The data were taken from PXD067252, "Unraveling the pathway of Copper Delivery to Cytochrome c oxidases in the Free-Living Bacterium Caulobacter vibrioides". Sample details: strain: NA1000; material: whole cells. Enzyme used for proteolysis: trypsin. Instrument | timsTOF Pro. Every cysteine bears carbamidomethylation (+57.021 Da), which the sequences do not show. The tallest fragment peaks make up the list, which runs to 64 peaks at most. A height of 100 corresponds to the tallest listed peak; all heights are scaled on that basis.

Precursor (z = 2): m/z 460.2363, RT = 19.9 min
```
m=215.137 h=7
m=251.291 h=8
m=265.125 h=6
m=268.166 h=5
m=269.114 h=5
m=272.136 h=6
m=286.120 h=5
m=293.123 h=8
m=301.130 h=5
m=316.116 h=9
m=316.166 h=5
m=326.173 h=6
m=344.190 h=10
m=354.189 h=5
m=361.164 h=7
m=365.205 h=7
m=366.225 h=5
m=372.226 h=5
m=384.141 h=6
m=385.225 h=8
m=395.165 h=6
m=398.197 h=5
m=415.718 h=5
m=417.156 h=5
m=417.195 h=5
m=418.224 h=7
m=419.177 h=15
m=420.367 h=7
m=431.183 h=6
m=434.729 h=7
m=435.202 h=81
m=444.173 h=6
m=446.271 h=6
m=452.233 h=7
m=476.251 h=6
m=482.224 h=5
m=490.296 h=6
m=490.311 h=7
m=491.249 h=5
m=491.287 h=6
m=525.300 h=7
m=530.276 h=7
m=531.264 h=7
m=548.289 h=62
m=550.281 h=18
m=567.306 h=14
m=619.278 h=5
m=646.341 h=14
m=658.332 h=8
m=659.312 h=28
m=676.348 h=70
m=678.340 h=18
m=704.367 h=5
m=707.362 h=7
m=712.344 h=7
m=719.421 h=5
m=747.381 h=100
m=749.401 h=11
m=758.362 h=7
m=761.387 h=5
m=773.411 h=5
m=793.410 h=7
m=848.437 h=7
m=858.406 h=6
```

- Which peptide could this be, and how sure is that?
  ATAQLMER (very high, 99%)

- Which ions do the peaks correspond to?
  435.202 [y3] | 548.289 [y4] | 676.348 [y5] | 747.381 [y6] | 848.437 [y7] | 417.195 [y3-H2O] | 530.276 [y4-H2O] | 531.264 [y4-NH3] | 658.332 [y5-H2O] | 659.312 [y5-NH3] | 415.718 [y7-H2O^2]

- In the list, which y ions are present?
  y3, y4, y5, y6 and y7.

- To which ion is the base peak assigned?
  The annotation at m/z 747.381 is y6, which stands for the last 6 residues (AQLMER), charge 1+.

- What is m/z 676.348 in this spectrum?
  m/z 676.348 is due to y5, that is, the last 5 residues (QLMER), charge 1+.

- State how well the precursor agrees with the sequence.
  The m/z calculates to 460.2369, so the error is -1.4 ppm.